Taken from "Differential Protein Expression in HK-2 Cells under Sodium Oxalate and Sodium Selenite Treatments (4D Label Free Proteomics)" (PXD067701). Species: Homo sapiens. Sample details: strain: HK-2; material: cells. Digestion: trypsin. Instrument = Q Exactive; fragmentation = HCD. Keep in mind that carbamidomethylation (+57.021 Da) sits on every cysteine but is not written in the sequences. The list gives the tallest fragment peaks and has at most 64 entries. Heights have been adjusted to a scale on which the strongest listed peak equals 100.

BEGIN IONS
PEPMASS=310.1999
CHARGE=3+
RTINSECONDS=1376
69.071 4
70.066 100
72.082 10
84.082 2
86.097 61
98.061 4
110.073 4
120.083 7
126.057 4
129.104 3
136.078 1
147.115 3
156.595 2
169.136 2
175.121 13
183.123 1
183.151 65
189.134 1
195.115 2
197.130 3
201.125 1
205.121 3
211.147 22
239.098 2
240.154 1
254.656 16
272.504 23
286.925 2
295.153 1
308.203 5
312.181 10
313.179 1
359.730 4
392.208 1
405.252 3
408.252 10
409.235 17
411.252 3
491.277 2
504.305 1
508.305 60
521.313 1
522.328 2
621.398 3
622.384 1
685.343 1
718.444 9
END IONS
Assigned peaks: 70.07 [immonium P] | 72.08 [immonium V] | 86.10 [immonium L/I] | 110.07 [immonium H] | 156.60 [y2^2] | 169.14 [internal PV-CO] | 175.12 [y1] | 183.15 [a2] | 195.12 [internal PP] | 197.13 [internal PV] | 211.15 [b2] | 240.15 [y6^3] | 254.66 [y4^2] | 272.50 [y7^3] | 295.15 [y2-NH3] | 308.20 [b3] | 312.18 [y2] | 359.73 [y6^2] | 405.25 [internal PPIP] | 408.25 [y7^2] | 411.25 [y3] | 491.28 [y4-NH3] | 508.31 [y4] | 718.44 [y6]
Best match: IPPIPVHR
Assignment confidence: 99%
Chemical formula: C44H73N13O9
Calculated monoisotopic mass: 927.5654 Da
Precursor mass error: +13.4 ppm
Intensity explained: 86%
Bond coverage: 7 of 7
Protein: General transcription factor 3C polypeptide 1 (GTF3C1, Q12789)
Protein positions: 889-896
Protein's organism: Homo sapiens
Stretches of unproven order: none